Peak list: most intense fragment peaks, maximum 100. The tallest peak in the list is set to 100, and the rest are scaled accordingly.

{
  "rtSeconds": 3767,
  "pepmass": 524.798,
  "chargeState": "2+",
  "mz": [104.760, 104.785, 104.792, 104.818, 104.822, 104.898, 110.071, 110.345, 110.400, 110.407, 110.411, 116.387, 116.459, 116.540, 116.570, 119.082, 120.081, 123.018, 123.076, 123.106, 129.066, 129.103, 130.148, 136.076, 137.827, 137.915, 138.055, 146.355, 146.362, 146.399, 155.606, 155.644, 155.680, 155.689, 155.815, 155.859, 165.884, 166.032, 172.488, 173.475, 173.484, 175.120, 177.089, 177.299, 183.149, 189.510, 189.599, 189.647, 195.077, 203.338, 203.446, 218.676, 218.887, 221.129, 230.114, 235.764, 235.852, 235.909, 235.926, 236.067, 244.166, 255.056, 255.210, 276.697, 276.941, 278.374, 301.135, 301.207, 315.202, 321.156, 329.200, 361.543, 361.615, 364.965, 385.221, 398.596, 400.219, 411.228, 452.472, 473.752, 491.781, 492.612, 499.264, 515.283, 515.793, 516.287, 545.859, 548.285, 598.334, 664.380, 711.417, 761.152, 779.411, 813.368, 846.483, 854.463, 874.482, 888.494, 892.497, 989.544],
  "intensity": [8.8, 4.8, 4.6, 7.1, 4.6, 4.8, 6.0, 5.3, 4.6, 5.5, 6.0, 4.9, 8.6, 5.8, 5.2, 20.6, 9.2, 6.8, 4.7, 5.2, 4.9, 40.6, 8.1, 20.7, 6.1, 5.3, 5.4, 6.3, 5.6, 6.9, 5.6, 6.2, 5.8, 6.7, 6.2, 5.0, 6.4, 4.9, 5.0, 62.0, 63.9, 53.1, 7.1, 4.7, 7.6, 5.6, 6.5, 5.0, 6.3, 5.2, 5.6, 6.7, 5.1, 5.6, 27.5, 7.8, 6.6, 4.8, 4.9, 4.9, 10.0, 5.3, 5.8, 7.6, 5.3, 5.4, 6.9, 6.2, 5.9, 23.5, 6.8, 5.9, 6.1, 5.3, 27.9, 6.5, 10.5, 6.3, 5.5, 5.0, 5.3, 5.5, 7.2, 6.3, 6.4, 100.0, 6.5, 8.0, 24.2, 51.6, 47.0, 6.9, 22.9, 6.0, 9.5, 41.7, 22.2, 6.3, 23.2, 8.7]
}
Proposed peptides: {"RLDNVIYR": 0.99}
Molecular formula: C46H77N15O13
Monoisotopic mass: 1047.5825 Da
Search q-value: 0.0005
Source protein: Small ribosomal subunit protein uS4 (rpsD, Q72CF5)
Taxon: Nitratidesulfovibrio vulgaris
Measured neutral mass: 1047.581 Da
Stretches of unproven order: none
Peak annotations:
- 175.120: y(1)
- 664.380: y(5)
- 779.411: y(6)
- 892.497: y(7)
- 385.221: b(3)
- 499.264: b(4)
- 598.334: b(5)
- 711.417: b(6)
- 874.482: b(7)
- 321.156: y(2)-NH3
- 846.483: a(7)
- 515.793: precursor-H2O++
- 516.287: precursor-NH3++
- 136.076: immonium Y

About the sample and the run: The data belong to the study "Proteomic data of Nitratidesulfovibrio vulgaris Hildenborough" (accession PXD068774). The sample analysed here came from Nitratidesulfovibrio vulgaris str. Hildenborough. Conditions of this sample: strain: Hildenborough DSM 644; material: whole cell pellet; treatment: no sulfamethoxazole; dose: 0 µM; medium: hydrogen, acetate, sulfate; time: day 31, late stationary phase; extract: tryptic digest of crude extract. The protease used was trypsin. MS instrument: Orbitrap Fusion | fragmentation: HCD.